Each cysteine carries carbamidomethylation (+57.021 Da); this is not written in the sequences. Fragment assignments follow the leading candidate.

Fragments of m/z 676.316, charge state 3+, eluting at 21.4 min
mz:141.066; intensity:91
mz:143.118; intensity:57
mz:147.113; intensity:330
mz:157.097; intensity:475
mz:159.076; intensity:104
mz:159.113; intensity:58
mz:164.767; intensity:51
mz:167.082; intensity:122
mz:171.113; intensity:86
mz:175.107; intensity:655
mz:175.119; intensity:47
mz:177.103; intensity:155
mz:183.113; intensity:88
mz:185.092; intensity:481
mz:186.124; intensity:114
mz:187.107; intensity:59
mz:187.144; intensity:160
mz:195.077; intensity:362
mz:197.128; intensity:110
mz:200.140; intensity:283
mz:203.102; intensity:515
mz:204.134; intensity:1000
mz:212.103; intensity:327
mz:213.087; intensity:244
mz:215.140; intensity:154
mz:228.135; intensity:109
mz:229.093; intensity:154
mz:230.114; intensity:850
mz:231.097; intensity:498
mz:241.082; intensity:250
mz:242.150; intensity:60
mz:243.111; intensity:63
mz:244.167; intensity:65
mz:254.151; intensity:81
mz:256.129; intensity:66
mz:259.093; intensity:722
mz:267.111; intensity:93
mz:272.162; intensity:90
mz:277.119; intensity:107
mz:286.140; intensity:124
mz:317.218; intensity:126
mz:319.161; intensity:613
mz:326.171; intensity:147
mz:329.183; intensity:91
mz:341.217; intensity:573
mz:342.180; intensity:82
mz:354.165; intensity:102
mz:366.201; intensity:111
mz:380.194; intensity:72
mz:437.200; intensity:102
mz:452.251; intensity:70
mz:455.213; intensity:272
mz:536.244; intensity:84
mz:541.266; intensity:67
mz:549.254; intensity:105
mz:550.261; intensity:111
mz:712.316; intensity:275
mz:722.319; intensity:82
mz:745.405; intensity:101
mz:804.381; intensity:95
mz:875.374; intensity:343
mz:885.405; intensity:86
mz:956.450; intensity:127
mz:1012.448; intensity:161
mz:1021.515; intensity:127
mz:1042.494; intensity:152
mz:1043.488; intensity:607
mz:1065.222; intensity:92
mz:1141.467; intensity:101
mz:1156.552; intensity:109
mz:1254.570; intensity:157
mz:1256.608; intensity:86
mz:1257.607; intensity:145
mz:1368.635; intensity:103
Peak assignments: y1 147.113 | y2 204.134 | y3 319.161 | y5 549.254 | y6 712.316 | y7 875.374 | y8 1012.448 | y9 1141.467 | y10 1254.570 | b2 203.102 | y2-H2O 186.124 | y2-NH3 187.107 | b2-H2O 185.092 | b3-H2O 286.140 | a2 175.107 | internal NII 341.217 | internal NNI 342.180 | internal IEH 380.194
Sequences that fit:
1. TTTQNNIIEHYYTEN(+0.98)GK (prob. 0.99)
PTMs: deamidation on N15; Elemental formula: C87H131N23O33; Bonds covered: 10 of 16; Precursor neutral mass: 2025.926 Da

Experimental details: Enzyme: trypsin.